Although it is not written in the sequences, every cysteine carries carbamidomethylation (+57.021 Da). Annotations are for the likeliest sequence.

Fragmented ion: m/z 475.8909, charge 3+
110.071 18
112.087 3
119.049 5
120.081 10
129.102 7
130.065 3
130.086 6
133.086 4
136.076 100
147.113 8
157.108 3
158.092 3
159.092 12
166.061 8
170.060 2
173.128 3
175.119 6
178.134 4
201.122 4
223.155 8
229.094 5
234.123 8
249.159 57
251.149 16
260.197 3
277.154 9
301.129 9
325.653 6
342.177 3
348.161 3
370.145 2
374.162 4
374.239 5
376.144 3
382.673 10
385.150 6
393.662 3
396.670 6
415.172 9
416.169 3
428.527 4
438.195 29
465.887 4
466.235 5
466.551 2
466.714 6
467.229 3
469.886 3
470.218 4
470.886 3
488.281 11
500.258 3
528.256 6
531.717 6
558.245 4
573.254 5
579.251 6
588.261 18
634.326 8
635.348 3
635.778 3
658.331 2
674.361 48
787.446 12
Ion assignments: 438.195 y(11) 3+, 588.261 y(10) 2+, 110.071 H immonium, 251.149 b(2), 120.081 F immonium, 223.155 a(2), 634.326 y(6), 579.251 y(10)-H2O 2+, 175.119 y(1), 396.670 b(6) 2+, 531.717 y(9) 2+, 466.235 y(4), 470.218 precursor-NH3 3+, 112.087 R-NH3 immonium, 157.108 y(1)-H2O, 158.092 y(1)-NH3, 469.886 precursor-H2O 3+
Proposed sequence: LHLFENPAFSGR plus a calcium ion in place of two protons (+37.947 Da), site not determined
Chance of being right: 0.40
Could also be: -
Neutral mass: 1424.651 Da

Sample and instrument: Sample origin: Mus musculus. Conditions of this sample: material: retina; genotype: Pde6b rd10 homozygous; health: retinitis pigmentosa model; time: postnatal day 38; setting: dark rearing to postnatal day 28, then cyclic light rearing for 9 days; sex: female. The proteins underwent trypsin digestion. Fragment spectra were generated by HCD and measured on Q Exactive.